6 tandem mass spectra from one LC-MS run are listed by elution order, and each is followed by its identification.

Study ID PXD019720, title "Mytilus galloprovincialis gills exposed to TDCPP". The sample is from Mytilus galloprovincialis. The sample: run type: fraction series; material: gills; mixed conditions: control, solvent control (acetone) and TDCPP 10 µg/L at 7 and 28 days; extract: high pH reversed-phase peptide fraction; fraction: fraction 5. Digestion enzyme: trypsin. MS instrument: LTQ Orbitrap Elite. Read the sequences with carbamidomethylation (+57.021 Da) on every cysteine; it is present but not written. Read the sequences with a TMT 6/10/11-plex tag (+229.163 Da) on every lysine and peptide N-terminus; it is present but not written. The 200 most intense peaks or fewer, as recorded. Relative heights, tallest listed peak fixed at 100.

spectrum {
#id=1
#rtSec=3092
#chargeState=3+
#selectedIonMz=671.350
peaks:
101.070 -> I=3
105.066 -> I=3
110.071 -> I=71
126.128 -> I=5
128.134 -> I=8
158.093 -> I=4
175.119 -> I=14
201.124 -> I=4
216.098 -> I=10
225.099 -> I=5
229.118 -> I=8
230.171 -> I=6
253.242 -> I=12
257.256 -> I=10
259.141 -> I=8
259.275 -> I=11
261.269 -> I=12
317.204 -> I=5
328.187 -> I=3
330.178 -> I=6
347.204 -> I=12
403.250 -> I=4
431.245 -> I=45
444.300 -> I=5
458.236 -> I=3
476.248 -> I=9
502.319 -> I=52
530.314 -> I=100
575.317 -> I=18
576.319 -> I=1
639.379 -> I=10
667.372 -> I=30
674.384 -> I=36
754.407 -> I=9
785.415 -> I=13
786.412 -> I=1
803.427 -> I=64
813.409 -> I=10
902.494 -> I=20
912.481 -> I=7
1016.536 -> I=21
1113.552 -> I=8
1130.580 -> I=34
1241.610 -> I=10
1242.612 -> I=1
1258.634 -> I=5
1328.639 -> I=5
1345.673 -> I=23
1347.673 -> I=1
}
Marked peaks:
ion	m/z
y1	175.119
y3	347.204
y4	476.248
y5	575.317
y6	674.384
y7	803.427
y8	902.494
y9	1016.536
y10	1130.580
y11	1258.634
y12	1345.673
b1	317.204
b2	431.245
b3	530.314
b4	667.372
b5	754.407
y1-NH3	158.093
y2-NH3	259.141
y3-NH3	330.178
y4-H2O	458.236
y7-H2O	785.415
y10-NH3	1113.552
y11-NH3	1241.610
y12-NH3	1328.639
a2	403.250
a3	502.319
a4	639.379
internal VE-CO	201.124
internal SQ	216.098
internal HS	225.099
internal VE	229.118
internal VEV	328.187
immonium Q	101.070
immonium H	110.071
whole tag	230.171
reporter	126.128
reporter	128.134
y5 iso1	576.319
y7-H2O iso1	786.412
y11-NH3 iso1	1242.612
Possible sequences:
#1 SNVHSQNNVEVVEATR	0.99
Modifications: only the fixed ones; Share of listed intensity explained: 90%; Cleavages seen: 14 of 15; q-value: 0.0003; Measured neutral mass: 2011.028 Da

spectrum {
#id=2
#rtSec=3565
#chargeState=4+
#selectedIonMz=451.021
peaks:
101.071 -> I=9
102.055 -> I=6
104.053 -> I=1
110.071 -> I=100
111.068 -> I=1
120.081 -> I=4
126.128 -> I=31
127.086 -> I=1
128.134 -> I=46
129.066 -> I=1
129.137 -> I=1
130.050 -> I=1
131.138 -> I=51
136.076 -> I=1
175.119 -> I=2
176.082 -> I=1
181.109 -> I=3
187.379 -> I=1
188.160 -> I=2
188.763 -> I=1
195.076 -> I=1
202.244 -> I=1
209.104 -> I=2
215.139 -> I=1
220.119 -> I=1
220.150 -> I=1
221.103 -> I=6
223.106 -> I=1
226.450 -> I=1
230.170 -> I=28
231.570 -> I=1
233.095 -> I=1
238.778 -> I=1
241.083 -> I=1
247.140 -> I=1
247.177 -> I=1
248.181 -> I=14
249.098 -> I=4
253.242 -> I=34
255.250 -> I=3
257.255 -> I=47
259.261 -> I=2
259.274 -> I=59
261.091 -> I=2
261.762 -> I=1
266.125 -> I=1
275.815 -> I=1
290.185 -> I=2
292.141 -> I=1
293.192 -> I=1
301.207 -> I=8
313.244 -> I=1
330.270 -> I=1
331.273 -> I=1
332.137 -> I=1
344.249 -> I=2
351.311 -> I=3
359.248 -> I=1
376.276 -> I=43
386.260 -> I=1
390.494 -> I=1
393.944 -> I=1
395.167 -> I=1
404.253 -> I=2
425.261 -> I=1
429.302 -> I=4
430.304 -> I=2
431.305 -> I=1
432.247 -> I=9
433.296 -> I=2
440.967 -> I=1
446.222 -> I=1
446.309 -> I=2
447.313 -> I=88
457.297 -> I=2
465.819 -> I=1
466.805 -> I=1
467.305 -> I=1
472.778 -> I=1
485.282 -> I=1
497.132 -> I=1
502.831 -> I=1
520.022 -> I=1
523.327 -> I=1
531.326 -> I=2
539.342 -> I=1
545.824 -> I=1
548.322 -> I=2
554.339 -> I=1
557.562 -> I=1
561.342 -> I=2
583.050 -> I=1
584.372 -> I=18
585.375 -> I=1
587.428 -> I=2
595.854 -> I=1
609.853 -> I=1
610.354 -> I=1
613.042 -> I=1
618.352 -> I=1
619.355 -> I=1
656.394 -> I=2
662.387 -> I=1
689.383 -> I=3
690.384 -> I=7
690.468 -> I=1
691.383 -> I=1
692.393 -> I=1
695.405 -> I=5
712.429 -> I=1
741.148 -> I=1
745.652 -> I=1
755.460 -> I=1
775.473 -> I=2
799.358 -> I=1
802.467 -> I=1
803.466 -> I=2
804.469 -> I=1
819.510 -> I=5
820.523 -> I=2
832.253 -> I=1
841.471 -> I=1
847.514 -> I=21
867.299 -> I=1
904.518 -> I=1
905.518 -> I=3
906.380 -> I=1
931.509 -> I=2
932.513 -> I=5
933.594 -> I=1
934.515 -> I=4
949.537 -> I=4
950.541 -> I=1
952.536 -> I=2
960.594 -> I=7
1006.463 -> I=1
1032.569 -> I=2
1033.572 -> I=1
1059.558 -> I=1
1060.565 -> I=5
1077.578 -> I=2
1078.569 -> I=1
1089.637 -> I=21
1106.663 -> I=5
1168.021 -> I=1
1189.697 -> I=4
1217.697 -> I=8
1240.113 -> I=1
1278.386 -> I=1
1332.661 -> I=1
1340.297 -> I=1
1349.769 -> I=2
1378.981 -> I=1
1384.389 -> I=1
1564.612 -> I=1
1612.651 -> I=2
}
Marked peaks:
ion	m/z
y1	376.276
y2	447.313
y3	584.372
y4	712.429
y5	841.471
b1	587.428
b3	847.514
b4	960.594
b5	1089.637
b6	1217.697
y1-NH3	359.248
y2-H2O	429.302
y4-NH3	695.405
a2	690.468
a3	819.510
a6	1189.697
internal HA-CO	181.109
internal HA	209.104
internal ME-CO	233.095
internal ME	261.091
internal QH	266.125
internal EQH	395.167
immonium Q	101.071
immonium E	102.055
immonium M	104.053
immonium H	110.071
whole tag	230.170
reporter	126.128
reporter	128.134
reporter	129.137
reporter	131.138
y2-H2O iso1	430.304
y2-H2O iso2	431.305
y3 iso1	585.375
Possible sequences:
#1 KMEIEQHAK	0.99
Modifications: only the fixed ones; Share of listed intensity explained: 60%; Cleavages seen: 7 of 8; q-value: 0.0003; Source protein: Large subunit ribosomal protein L37Ae (MGAL_10B028902, A0A8B6EP29); Measured neutral mass: 1800.055 Da

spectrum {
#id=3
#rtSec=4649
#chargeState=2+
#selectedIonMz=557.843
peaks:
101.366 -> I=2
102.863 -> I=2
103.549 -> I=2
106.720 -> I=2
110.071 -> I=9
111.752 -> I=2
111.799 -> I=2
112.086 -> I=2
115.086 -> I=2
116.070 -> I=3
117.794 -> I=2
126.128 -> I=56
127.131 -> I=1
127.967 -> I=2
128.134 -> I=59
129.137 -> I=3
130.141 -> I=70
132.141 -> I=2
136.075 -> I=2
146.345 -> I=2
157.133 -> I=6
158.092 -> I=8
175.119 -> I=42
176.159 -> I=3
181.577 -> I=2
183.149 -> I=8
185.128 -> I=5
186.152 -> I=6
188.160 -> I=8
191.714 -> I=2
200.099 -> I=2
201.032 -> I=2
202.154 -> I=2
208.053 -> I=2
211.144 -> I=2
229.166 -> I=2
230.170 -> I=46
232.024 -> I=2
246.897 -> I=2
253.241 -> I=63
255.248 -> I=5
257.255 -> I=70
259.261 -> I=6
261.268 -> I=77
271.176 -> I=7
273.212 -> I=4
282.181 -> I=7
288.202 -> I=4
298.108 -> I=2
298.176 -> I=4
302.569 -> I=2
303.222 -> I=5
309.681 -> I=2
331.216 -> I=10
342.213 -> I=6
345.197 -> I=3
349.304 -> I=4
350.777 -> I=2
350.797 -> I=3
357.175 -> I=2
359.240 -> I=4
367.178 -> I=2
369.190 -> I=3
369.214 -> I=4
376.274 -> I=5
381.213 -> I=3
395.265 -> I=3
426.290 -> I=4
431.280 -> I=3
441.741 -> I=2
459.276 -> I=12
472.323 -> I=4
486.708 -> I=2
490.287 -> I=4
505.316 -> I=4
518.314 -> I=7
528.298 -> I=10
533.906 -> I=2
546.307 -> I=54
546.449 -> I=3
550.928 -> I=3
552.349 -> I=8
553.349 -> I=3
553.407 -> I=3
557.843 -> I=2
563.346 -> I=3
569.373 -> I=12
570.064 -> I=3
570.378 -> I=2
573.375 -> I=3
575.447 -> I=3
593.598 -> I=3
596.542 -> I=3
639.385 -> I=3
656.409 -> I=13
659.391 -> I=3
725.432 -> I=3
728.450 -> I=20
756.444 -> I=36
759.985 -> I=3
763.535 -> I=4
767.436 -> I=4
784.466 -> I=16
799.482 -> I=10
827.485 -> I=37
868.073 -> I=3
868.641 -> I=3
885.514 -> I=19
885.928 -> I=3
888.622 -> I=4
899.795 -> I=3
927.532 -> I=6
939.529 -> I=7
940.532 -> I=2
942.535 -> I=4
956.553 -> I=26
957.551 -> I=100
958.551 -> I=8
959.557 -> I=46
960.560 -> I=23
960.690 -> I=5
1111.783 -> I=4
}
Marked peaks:
ion	m/z
y1	175.119
y2	288.202
y3	359.240
y4	472.323
y5	569.373
y6	656.409
y7	784.466
b1	331.216
b2	459.276
b3	546.307
b5	756.444
b6	827.485
y1-NH3	158.092
y2-NH3	271.176
y3-NH3	342.213
y5-NH3	552.349
y6-NH3	639.385
y7-NH3	767.436
b3-H2O	528.298
a1	303.222
a2	431.280
a3	518.314
a5	728.450
a6	799.482
parent++	557.843
internal PIA	282.181
internal SPI	298.176
internal SPIA	369.214
internal PIAL	395.265
immonium R-NH3	112.086
whole tag	230.170
reporter	126.128
reporter	127.131
reporter	128.134
reporter	129.137
reporter	130.141
y5-NH3 iso1	553.349
y5 iso1	570.378
Possible sequences:
#1 TQSPIALR	0.99
Modifications: only the fixed ones; Share of listed intensity explained: 47%; Cleavages seen: 7 of 7; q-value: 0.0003; Measured neutral mass: 1113.671 Da

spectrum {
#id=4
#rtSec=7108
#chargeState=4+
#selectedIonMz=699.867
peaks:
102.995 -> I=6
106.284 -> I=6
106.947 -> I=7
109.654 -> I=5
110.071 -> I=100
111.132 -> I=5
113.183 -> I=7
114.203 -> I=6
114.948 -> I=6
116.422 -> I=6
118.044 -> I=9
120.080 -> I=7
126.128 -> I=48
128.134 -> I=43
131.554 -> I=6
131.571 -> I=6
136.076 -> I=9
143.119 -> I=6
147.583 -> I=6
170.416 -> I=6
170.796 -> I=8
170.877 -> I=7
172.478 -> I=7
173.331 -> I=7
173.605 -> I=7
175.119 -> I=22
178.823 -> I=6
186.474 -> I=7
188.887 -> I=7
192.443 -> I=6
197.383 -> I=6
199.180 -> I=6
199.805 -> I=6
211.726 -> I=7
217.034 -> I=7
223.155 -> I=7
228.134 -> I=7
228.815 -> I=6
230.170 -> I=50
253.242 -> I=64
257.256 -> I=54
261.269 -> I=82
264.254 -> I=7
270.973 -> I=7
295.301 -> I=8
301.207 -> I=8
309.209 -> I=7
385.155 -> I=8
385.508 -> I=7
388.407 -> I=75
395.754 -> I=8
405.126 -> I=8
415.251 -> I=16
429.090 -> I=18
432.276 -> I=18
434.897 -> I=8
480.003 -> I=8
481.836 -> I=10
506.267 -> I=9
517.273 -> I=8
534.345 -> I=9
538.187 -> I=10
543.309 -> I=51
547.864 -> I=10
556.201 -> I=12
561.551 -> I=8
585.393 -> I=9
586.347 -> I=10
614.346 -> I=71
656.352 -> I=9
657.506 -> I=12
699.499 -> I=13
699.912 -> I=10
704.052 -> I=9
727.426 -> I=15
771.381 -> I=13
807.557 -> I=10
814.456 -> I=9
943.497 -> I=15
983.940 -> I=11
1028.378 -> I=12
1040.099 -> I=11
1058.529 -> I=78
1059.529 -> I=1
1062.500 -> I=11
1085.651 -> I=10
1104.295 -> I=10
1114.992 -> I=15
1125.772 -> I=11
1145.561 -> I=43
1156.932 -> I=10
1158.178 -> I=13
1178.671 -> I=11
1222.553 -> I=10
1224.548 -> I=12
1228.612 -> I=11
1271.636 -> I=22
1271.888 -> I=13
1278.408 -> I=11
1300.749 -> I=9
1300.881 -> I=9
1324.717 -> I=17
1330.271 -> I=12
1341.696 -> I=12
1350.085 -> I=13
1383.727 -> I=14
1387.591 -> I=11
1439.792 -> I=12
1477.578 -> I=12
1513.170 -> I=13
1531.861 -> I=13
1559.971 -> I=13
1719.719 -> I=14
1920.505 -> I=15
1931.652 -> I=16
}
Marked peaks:
ion	m/z
y1	175.119
y4	517.273
b1	301.207
b2	415.251
b3	543.309
b4	614.346
b5	727.426
b6	814.456
b7	943.497
b8	1058.529
b9	1145.561
y5-NH3	656.352
y6-NH3	771.381
y11-NH3	1271.636
y12-H2O	1383.727
a4	586.347
immonium H	110.071
whole tag	230.170
reporter	126.128
reporter	128.134
b8 iso1	1059.529
Possible sequences:
#1 ANQALSEDSHILNVSSLDREVNR	0.99
Modifications: only the fixed ones; Share of listed intensity explained: 37%; Cleavages seen: 11 of 22; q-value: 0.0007; Source protein: FHA domain-containing protein (MGAL_10B009428, A0A8B6FS94); Measured neutral mass: 2795.439 Da

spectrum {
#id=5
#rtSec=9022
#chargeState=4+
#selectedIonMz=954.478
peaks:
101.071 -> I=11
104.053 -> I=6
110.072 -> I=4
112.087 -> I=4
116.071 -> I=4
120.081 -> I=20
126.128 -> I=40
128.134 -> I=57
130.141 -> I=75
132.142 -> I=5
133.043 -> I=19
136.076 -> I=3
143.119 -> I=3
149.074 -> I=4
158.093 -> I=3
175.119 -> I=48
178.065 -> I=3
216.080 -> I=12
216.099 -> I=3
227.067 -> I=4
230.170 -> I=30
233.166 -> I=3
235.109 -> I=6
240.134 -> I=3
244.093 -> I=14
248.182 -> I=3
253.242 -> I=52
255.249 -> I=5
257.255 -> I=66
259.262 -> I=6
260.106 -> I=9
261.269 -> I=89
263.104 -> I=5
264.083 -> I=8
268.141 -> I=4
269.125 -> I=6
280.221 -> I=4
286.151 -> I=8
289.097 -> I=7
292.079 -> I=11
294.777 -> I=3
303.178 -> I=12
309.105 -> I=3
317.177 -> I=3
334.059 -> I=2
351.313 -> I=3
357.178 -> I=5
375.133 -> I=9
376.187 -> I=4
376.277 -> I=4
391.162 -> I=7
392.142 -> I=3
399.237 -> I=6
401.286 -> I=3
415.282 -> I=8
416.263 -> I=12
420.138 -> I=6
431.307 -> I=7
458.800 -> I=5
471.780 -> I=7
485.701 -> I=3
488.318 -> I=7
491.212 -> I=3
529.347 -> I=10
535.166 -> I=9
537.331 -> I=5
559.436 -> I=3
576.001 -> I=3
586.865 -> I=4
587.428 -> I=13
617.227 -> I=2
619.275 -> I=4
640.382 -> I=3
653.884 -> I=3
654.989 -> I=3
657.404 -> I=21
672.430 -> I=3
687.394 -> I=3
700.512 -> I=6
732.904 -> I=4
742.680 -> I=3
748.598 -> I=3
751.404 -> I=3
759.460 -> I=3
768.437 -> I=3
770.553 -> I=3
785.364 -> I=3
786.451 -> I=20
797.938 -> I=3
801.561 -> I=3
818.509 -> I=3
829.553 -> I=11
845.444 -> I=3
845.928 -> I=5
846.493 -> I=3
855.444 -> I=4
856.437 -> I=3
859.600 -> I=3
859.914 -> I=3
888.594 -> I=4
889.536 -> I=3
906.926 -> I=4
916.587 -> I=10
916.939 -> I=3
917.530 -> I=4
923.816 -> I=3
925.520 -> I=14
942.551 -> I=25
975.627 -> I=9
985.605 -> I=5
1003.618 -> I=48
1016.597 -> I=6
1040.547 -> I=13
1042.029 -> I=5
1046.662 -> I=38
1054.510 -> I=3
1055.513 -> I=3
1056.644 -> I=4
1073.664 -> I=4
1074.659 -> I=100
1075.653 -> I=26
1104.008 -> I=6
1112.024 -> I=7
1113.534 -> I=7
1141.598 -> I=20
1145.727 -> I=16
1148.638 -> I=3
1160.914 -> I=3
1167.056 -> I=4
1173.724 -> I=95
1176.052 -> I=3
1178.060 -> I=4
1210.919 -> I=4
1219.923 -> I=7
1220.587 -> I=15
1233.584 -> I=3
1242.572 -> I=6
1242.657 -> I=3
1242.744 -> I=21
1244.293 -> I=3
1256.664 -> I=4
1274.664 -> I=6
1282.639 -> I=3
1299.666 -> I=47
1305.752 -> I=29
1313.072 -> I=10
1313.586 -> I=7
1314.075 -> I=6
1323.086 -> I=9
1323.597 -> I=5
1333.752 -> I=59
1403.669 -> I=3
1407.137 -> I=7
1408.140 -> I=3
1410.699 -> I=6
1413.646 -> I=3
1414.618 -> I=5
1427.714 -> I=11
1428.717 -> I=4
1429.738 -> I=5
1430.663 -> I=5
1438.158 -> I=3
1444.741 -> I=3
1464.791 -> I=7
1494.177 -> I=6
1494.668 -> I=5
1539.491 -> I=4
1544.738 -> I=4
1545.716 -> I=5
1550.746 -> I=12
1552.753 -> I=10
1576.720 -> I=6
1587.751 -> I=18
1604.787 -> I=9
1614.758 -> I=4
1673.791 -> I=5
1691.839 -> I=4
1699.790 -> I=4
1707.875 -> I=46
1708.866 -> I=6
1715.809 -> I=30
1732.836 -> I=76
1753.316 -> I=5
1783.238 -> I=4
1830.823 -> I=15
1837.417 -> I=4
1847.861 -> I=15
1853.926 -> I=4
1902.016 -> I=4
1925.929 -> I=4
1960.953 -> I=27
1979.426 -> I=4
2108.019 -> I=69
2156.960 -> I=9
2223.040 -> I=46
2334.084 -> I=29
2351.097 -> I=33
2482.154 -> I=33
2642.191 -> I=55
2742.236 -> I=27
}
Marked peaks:
ion	m/z
y1	175.119
y2	303.178
y3	416.263
y4	529.347
y5	657.404
y6	786.451
y7	942.551
y7++	471.780
y12	1444.741
y13	1604.787
y14	1732.836
y15	1847.861
y16	1960.953
y17	2108.019
y17++	1054.510
y18	2223.040
y18++	1112.024
y19	2351.097
y19++	1176.052
y20	2482.154
y21	2642.191
y27++	1614.758
b1	587.428
b2	700.512
b3	829.553
b3++	415.282
b4	916.587
b4++	458.800
b5	1003.618
b6	1074.659
b7	1173.724
b8	1333.752
b9	1464.791
b9++	732.904
b11	1707.875
b14++	1042.029
y1-NH3	158.093
y2-NH3	286.151
y3-NH3	399.237
y5-NH3	640.382
y6-H2O	768.437
y7-NH3	925.520
y8-NH3	1040.547
y9-NH3	1141.598
y10-NH3	1242.657
y11-NH3	1299.666
y12-NH3	1427.714
y13-NH3	1587.751
y14-NH3	1715.809
y15-NH3	1830.823
y19-NH3	2334.084
y19-H2O++	1167.056
y21-NH3++	1313.072
b5-H2O	985.605
b6-H2O	1056.644
b11-H2O++	845.444
b11-NH3++	845.928
a1	559.436
a3	801.561
a4	888.594
a5	975.627
a6	1046.662
a7	1145.727
a8	1305.752
internal QD-CO	216.099
internal DF-CO	235.109
internal QD	244.093
internal VC	260.106
internal DF	263.104
internal CM-CO	264.083
internal QC	289.097
internal CM	292.079
internal LDQ	357.178
internal MQD	375.133
internal DFL	376.187
internal QDF	391.162
internal CMQ	420.138
internal DFLD	491.212
internal CMQD	535.166
immonium Q	101.071
immonium M	104.053
immonium R-NH3	112.087
immonium F	120.081
immonium C(cam)	133.043
whole tag	230.170
reporter	126.128
reporter	128.134
reporter	130.141
y12-NH3 iso1	1428.717
b11 iso1	1708.866
Possible sequences:
#1 KLESSAVCMQDFLDQCQGTTDREQLLQR	0.99
Modifications: only the fixed ones; Share of listed intensity explained: 70%; Cleavages seen: 23 of 27; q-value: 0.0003; Source protein: DUF19 domain-containing protein (MGAL_10B091077, A0A8B6C044); Measured neutral mass: 3813.883 Da

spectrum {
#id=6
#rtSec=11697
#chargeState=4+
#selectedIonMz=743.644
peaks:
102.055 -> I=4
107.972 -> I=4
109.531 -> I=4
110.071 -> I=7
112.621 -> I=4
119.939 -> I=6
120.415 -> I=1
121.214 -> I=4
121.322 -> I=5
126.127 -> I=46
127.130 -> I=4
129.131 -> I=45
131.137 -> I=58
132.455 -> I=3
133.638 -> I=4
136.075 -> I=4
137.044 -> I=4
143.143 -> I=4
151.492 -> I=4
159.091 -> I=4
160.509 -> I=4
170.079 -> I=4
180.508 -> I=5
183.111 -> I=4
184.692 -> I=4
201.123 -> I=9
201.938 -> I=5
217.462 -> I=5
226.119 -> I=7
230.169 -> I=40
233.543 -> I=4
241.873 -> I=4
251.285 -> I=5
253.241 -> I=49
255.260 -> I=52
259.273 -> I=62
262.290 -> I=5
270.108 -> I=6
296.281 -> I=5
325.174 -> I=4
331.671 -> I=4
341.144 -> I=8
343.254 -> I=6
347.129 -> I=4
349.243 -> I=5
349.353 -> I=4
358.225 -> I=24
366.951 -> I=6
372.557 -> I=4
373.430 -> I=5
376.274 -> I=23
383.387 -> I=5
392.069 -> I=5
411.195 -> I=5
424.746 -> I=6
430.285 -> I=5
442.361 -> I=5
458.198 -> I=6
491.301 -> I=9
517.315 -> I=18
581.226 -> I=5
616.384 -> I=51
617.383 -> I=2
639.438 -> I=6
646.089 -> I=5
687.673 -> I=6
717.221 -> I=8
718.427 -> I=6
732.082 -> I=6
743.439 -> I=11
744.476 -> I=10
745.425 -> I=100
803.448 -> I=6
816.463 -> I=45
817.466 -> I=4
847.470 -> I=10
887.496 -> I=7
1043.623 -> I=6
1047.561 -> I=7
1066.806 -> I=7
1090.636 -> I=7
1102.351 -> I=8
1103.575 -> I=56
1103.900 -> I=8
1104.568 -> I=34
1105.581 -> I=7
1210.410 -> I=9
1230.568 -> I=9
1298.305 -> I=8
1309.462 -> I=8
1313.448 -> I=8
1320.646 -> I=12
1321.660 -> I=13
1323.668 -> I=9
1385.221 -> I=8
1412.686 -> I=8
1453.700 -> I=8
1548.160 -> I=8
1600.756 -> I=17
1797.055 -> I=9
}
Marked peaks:
ion	m/z
y1	376.274
y2	491.301
b2	430.285
b3	517.315
b4	616.384
b5	745.425
b6	816.463
b7	887.496
b9	1103.575
immonium E	102.055
whole tag	230.169
reporter	126.127
reporter	127.130
reporter	129.131
reporter	131.137
b4 iso1	617.383
b6 iso1	817.466
Possible sequences:
#1 SISVEAATDIFMGLDDNKDDK	0.90
Modifications: only the fixed ones; Share of listed intensity explained: 42%; Cleavages seen: 9 of 20; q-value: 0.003; Source protein: Sulfhydryl light chain (MGAL_10B003648, A0A8B6FBT9); Measured neutral mass: 2970.547 Da